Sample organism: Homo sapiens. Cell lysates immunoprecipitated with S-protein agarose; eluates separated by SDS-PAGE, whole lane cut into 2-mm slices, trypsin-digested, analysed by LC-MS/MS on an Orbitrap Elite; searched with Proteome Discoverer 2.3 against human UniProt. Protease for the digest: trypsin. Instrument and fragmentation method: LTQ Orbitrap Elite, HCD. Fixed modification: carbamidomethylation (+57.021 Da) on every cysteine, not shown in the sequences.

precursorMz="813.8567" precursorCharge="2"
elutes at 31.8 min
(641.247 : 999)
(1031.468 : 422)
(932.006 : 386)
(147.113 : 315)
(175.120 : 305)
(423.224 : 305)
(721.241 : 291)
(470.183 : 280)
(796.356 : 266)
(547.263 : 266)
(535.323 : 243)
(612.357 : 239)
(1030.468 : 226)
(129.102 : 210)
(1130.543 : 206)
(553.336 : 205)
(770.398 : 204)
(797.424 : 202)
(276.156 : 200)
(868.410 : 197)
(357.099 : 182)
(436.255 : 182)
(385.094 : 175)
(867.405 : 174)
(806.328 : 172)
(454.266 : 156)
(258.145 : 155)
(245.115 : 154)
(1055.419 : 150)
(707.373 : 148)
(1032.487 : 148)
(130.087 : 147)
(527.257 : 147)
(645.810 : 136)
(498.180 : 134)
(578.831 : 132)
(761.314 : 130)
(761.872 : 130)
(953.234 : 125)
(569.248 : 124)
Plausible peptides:
1) SSGEIVYCGQVFEK + an aluminium ion in place of three protons (+23.958 Da) (site open): 90%
Protein: Large ribosomal subunit protein eL20 (RPL18A, Q02543)
Organism: Homo sapiens
Precursor neutral mass: 1625.699 Da
Annotated peaks: 129.102 [y1-H2O]; 130.087 [y1-NH3]; 147.113 [y1]; 258.145 [y2-H2O]; 276.156 [y2]; 357.099 [a4]; 385.094 [b4]; 423.224 [y3]; 470.183 [a5]; 498.180 [b5]; 707.373 [y6]; 867.405 [y7]; 1030.468 [y8]